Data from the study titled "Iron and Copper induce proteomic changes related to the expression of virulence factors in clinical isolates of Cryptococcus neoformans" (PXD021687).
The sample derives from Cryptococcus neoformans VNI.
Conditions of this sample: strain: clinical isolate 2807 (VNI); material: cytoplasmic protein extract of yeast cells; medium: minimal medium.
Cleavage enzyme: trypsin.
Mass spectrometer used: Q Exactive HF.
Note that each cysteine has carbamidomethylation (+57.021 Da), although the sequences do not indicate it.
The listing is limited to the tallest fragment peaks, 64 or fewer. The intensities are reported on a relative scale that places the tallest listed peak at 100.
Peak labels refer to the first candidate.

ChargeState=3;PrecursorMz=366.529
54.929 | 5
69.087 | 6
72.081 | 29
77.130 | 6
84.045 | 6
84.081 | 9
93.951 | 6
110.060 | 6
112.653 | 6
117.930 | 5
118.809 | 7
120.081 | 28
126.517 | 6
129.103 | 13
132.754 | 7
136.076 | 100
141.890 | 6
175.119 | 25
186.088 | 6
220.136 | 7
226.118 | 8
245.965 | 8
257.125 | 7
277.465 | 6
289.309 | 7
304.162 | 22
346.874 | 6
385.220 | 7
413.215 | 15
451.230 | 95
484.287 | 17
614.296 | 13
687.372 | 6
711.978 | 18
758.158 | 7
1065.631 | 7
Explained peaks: 72.081 imm. V, 84.045 imm. E-H2O, 84.081 imm. K-NH3, 120.081 imm. F, 136.076 imm. Y, 175.119 y1, 186.088 int(GQ), 226.118 y3++, 257.125 int(GQA), 304.162 y2, 385.220 int(KGQA), 451.230 y3, 484.287 b5, 614.296 y4
Candidate: VKGQAYFER
How sure: 98%
Modifications: none | Chemical formula: C50H76N14O14 | Calculated monoisotopic mass: 1096.5665 Da | Protein: Large subunit ribosomal protein L13 (CNAG_06231, J9W0I6) | Measured neutral mass: 1096.565 Da | Order taken from the database: V1-A5